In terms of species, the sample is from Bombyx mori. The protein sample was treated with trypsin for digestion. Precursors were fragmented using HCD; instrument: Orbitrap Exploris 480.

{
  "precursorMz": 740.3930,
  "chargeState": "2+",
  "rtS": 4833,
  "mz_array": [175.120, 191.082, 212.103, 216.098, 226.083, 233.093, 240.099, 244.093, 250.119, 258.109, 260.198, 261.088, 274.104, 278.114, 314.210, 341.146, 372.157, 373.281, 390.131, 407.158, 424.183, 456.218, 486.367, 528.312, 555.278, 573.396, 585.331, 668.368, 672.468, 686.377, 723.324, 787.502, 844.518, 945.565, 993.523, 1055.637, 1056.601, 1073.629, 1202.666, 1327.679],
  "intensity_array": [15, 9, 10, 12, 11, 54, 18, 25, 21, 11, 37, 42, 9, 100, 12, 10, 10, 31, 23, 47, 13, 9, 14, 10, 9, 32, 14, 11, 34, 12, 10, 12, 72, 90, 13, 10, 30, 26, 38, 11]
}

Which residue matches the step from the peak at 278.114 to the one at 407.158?
The peaks are 129.044 apart, matching glutamate (E) with residue mass 129.043.

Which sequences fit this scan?
YNEQTGDVSLLIK (very strong)

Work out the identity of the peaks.
int. NE-CO at 216.098; int. NE-H2O at 226.083; int. EQ-H2O at 240.099; int. NE at 244.093; a2 at 250.119; int. EQ at 258.109; y2 at 260.198; b2-NH3 at 261.088; int. TGD at 274.104; b2 at 278.114; int. SLL at 314.210; y3 at 373.281; b3-NH3 at 390.131; b3 at 407.158; y4 at 486.367; y10-H2O²⁺ at 528.312; y5 at 573.396; y6 at 672.468; y7 at 787.502; y8 at 844.518; y9 at 945.565; y10-NH3 at 1056.601; y10 at 1073.629; y11 at 1202.666

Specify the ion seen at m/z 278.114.
m/z 278.114 = b2; the first 2 residues (YN), charge 1+.